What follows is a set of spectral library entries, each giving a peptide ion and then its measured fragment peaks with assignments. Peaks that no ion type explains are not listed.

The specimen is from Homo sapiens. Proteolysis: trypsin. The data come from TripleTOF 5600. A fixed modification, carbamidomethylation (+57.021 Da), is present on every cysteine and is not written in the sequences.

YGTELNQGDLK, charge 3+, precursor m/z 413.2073
[
1) (86.097, 67) L/I immonium
2) (147.113, 46) y1
3) (260.202, 94) y2
4) (407.538, 37) parent-NH3³⁺
5) (432.246, 100) y4
6) (451.189, 64) b4
7) (543.288, 40) y5-NH3
8) (546.254, 28) b5-H2O
9) (560.309, 64) y5
10) (564.277, 42) b5
]
Match probability: 0.99

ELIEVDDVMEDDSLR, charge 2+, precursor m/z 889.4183
[
1) (86.094, 37) L/I immonium
2) (175.119, 16) y1
3) (215.139, 64) a2
4) (243.135, 100) b2
5) (356.219, 27) b3
6) (375.241, 48) y3
7) (467.250, 18) b4-H2O
8) (472.250, 15) y4-H2O
9) (490.263, 25) y4
10) (605.296, 29) y5
11) (734.333, 29) y6
12) (865.384, 29) y7
13) (964.456, 57) y8
14) (1079.455, 21) y9
15) (1194.499, 69) y10
16) (1293.558, 19) y11
17) (1422.587, 37) y12
]
Match probability: 0.99

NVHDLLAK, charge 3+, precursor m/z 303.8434
[
1) (84.080, 6) K-NH3 immonium
2) (86.097, 33) L/I immonium
3) (129.102, 10) y1-H2O
4) (147.113, 7) y1
5) (218.151, 49) y2
6) (331.238, 19) y3
7) (346.693, 100) b6²⁺
8) (348.706, 14) y6²⁺
9) (398.241, 9) y7²⁺
]
Match probability: 0.98